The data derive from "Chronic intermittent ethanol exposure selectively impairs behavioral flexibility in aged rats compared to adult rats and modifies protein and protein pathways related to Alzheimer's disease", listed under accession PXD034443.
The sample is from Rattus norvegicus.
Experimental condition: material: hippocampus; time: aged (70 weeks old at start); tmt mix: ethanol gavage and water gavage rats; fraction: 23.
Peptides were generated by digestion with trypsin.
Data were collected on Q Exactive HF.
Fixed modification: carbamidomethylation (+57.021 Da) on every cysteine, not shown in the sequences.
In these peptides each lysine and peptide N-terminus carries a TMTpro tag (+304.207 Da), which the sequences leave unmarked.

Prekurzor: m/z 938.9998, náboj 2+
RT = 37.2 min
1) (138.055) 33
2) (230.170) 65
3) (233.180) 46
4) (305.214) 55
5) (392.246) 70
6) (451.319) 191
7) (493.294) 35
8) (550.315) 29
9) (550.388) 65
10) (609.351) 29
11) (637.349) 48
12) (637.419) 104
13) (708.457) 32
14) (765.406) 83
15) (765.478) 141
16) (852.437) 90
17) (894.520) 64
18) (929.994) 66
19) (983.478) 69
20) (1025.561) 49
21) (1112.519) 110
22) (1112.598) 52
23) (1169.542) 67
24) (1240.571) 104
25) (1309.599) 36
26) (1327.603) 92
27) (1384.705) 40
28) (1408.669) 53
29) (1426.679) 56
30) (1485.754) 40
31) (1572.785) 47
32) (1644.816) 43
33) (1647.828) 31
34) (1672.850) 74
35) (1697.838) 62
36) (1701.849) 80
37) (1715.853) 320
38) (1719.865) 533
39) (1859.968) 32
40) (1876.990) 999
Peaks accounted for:
- y1, 451.319
- y2, 550.388
- y3, 637.419
- y4, 708.457
- y5, 765.478
- y6, 894.520
- y7, 1025.561
- y8, 1112.598
- y11, 1384.705
- y12, 1485.754
- b1, 392.246
- b2, 493.294
- b3, 550.315
- b4, 637.349
- b5, 765.406
- b6, 852.437
- b7, 983.478
- b8, 1112.519
- b9, 1169.542
- b10, 1240.571
- b11, 1327.603
- b12, 1426.679
- b11-H2O, 1309.599
- b12-H2O, 1408.669
- a4, 609.351
- parent-H2O(2+), 929.994
- parent, 1876.990
- tag ion, 305.214
Top candidate: STGSQSMEGASVK
ID confidence: very strong
Mods: only the fixed ones; Calculated monoisotopic mass: 1875.9857 Da; Precursor error: -0.4 ppm; Explained intensity: 68%; Bond coverage: 12 of 12